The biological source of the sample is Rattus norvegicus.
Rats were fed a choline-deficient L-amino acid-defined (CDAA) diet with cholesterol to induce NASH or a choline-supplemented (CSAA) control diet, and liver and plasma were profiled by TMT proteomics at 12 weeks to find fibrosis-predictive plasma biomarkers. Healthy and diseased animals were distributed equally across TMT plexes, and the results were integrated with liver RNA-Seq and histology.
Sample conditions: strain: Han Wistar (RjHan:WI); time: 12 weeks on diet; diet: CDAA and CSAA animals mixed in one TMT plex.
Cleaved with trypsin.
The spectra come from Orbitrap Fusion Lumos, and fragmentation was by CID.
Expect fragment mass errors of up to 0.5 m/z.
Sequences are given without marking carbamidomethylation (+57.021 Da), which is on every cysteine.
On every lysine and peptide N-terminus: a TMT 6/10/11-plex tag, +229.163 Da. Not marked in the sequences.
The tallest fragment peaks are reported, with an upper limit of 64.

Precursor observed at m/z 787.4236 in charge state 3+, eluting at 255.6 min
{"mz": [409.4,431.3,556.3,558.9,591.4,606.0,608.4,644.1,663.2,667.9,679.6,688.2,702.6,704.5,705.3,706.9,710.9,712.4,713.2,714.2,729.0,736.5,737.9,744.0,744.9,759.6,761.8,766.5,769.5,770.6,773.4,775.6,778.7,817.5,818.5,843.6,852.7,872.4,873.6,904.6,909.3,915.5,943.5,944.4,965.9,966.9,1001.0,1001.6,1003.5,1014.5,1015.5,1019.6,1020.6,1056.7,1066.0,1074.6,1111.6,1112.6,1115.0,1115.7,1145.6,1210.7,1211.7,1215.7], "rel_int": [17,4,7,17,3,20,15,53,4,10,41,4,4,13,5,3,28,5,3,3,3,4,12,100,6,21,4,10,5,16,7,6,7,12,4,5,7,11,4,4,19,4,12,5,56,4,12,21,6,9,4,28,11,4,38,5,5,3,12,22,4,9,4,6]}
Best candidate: FDVLLSDPVAACGELIAEVL (prob. 90%)
Theoretical neutral mass: 2359.2548 Da; Error: -2.5 ppm; Bond coverage: 16 of 19; Neutral mass: 2359.249 Da; Peptide ends: one end was not made by the enzyme
Peak annotations: 409.4: b5²⁺, 431.3: y4, 558.9: b8²⁺, 591.4: b3, 608.4: b9²⁺, 644.1: b10²⁺, 679.6: b11²⁺, 704.5: b4, 705.3: b4+i, 759.6: b12²⁺, 817.5: b5, 818.5: b5+i, 852.7: b14²⁺, 904.6: b6, 909.3: b15²⁺, 965.9: b16²⁺, 1001.0: b17²⁺, 1003.5: y9, 1019.6: b7, 1020.6: b7+i, 1066.0: b18²⁺, 1074.6: y10, 1115.0: b19²⁺, 1145.6: y11, 1215.7: b9